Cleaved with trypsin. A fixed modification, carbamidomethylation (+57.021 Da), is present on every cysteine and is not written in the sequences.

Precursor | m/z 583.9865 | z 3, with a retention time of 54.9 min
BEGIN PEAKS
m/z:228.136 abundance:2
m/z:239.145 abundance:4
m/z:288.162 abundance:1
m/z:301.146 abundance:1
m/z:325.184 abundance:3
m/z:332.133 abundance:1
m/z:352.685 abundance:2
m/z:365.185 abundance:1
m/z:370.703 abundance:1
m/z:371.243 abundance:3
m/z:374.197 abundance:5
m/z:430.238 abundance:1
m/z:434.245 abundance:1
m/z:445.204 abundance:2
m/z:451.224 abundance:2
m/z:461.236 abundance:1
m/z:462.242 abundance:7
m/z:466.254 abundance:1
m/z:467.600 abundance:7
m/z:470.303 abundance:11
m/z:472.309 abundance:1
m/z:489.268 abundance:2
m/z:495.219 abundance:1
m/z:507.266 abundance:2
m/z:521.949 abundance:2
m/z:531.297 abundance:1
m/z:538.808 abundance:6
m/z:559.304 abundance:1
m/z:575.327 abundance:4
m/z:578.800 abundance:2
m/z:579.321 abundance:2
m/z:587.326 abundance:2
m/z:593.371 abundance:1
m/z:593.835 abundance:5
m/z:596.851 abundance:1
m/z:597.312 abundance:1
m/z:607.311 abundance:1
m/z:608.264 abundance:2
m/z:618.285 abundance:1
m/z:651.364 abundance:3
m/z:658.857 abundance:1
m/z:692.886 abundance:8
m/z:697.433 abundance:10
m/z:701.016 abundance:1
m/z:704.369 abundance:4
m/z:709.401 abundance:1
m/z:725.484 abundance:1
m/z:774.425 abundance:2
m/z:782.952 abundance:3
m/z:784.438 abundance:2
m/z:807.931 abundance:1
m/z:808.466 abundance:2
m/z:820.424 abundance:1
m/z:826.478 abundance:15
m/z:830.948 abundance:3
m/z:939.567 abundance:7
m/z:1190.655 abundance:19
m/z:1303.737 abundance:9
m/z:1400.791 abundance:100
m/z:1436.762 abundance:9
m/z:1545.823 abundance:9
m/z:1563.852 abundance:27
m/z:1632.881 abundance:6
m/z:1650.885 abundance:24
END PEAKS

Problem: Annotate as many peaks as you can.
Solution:
371.243: y3
470.303: y4
697.433: y6
826.478: y7
939.567: y8
538.808: y9++
1190.655: y10
1303.737: y11
1400.791: y12
467.600: y12+++
1563.852: y13
1650.885: y14
1632.881: b14
808.466: y7-H2O
587.326: y10-NH3++
1545.823: y13-H2O
807.931: b14-H2O++
325.184: internal-PIN
461.236: internal-SYPI
462.242: internal-PINH
575.327: internal-PINHI
704.369: internal-PINHIE

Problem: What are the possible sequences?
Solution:
* VSYPINHIENIVRPV (secure, 99%)